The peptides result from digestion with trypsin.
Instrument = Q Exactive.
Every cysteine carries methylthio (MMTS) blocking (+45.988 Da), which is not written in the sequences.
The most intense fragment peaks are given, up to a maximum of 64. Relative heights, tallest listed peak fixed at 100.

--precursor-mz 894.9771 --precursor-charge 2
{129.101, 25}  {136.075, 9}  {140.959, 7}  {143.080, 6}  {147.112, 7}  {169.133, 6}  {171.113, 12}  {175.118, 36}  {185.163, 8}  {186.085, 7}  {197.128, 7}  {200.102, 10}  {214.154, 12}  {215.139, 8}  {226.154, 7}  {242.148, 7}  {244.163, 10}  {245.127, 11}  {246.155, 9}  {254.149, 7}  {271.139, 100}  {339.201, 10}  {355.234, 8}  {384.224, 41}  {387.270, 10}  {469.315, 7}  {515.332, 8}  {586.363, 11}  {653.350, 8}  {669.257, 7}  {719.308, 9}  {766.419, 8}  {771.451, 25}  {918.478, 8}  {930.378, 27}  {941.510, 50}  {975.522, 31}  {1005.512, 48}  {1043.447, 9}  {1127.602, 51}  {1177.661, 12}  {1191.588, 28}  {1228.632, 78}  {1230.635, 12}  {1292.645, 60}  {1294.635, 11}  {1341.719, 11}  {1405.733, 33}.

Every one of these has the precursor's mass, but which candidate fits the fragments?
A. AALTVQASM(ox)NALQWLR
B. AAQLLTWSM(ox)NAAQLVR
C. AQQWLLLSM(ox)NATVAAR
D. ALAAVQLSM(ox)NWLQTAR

Answer: B, AAQLLTWSM(ox)NAAQLVR. Match counts for b and y ions: 2 for A, 13 for B, 3 for C and 2 for D.

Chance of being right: 99%
Fragment assignments:
y1 +R: 175.118
y3 +LV: 387.270
y4 +Q: 515.332
y5 +A: 586.363
y7 +NA: 771.451
y8 +M(ox): 918.478
y9 +S: 1005.512
y10 +W: 1191.588
y11 +T: 1292.645
y12 +L: 1405.733
b2 +AA: 143.080
b3 +Q: 271.139
b4 +L: 384.224
y9-CH4SO: 941.510
y11-CH4SO: 1228.632
y12-CH4SO: 1341.719
b7-H2O: 766.419
internal-NA: 186.085
internal-LT-H2O: 197.128
internal-AQ: 200.102
internal-QL-CO: 214.154
internal-LT: 215.139
internal-QL: 242.148
internal-QLL: 355.234